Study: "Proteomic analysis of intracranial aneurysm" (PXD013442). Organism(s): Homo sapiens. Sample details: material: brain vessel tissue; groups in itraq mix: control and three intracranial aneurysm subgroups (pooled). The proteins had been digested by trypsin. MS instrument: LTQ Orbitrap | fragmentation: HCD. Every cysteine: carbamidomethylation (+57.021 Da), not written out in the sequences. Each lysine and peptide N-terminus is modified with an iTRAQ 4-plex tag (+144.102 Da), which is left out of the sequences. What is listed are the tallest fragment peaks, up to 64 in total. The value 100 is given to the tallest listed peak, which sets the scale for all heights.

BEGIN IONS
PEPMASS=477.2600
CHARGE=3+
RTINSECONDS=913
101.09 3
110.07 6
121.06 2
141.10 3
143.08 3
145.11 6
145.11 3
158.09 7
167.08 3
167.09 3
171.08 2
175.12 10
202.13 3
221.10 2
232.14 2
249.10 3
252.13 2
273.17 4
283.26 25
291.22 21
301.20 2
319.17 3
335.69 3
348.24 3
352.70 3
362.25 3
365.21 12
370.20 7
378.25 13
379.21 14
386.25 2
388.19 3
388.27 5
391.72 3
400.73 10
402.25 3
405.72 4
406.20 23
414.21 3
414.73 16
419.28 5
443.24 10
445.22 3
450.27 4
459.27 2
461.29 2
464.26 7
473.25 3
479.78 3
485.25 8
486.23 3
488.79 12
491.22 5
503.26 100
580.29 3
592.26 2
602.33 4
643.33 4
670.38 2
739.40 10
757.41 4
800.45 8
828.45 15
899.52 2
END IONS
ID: SRPAGGSAVPSSGR - confident
PTMs: only the fixed ones
Formula: C55[13C]3H100N21[15N]O20
Calculated mass: 1428.7555 Da
Share of listed intensity explained: 54%
From protein: Tensin-1 (TNS1, Q9HBL0)
Protein's organism: Homo sapiens
Ions assigned: y1-NH3 158.09 | y1 175.12 | b1 232.14 | y5++ 252.13 | y3 319.17 | b6++ 335.69 | b7-H2O++ 370.20 | b7++ 379.21 | y4-H2O 388.19 | b8-H2O++ 405.72 | y4 406.20 | b8++ 414.73 | b9++ 464.26 | y5-H2O 485.25 | y5-NH3 486.23 | y5 503.26 | y6 602.33 | b6 670.38 | b7-H2O 739.40 | b7 757.41 | a8 800.45 | b8 828.45